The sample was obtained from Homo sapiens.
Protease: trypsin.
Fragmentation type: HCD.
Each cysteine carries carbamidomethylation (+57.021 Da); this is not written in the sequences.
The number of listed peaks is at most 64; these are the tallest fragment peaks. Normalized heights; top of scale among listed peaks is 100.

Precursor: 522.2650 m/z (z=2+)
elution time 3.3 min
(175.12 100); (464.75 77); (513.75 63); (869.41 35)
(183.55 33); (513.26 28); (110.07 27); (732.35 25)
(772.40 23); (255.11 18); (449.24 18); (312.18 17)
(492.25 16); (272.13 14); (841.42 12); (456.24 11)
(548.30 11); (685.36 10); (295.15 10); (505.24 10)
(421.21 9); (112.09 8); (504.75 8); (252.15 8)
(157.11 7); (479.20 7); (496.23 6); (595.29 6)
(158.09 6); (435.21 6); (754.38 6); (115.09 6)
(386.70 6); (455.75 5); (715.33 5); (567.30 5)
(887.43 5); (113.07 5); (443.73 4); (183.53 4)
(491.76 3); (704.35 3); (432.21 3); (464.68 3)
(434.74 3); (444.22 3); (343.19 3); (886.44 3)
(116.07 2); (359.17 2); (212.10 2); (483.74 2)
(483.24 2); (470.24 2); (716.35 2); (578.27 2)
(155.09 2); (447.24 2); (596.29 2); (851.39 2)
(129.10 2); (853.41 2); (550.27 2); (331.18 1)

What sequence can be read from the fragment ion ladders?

Precursor m/z 522.2650 at 2+ works out to 1042.515 Da neutral mass.

Reading the y ions from the C-terminus, with water plus a proton (19.018) as the start:
y1 175.12: +156.10 = R
y2 312.18: +137.06 = H
y3 449.24: +137.06 = H
y4 548.30: +99.06 = V
y5 685.36: +137.06 = H
y6 772.40: +87.04 = S
Remainder from the last y ion to MH+: 271.12 = a gap that may be D + R (this step gives no order)

From the N-terminus, the b series, with one proton (1.007) as its origin:
b2 272.13: +271.12 = a gap that may be D + R (this step gives no order)
b3 359.17: +87.04 = S
b4 496.23: +137.06 = H
b5 595.29: +99.06 = V
b6 732.35: +137.06 = H
b7 869.41: +137.06 = H
The last b ion falls 156.10 short of MH+ minus water, which corresponds to R

What the steps support is (271.12 Da)SHVHHR; they leave the rest open.

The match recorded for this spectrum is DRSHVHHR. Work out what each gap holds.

The gap of 271.12 is DR, calculated 271.128.
Peptide mass: 1042.517 Da (calculated).

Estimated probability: 99%
Peaks accounted for: 175.12 is y1 | 464.75 is y7^2+ | 513.75 is p-NH3^2+ | 869.41 is b7 | 513.26 is p-H2O^2+ | 110.07 is immonium H | 732.35 is b6 | 772.40 is y6 | 255.11 is b2-NH3 | 449.24 is y3 | 312.18 is y2 | 272.13 is b2 | 841.42 is a7 | 456.24 is y7-NH3^2+ | 548.30 is y4 | 685.36 is y5 | 295.15 is y2-NH3 | 112.09 is immonium R-NH3 | 157.11 is y1-H2O | 479.20 is b4-NH3 | 496.23 is b4 | 595.29 is b5 | 158.09 is y1-NH3 | 435.21 is b7^2+ | 754.38 is y6-H2O | 386.70 is y6^2+ | 455.75 is y7-H2O^2+ | 715.33 is b6-NH3 | 567.30 is a5 | 704.35 is a6 | 432.21 is y3-NH3 | 343.19 is y5^2+ | 359.17 is b3 | 578.27 is b5-NH3 | 331.18 is a3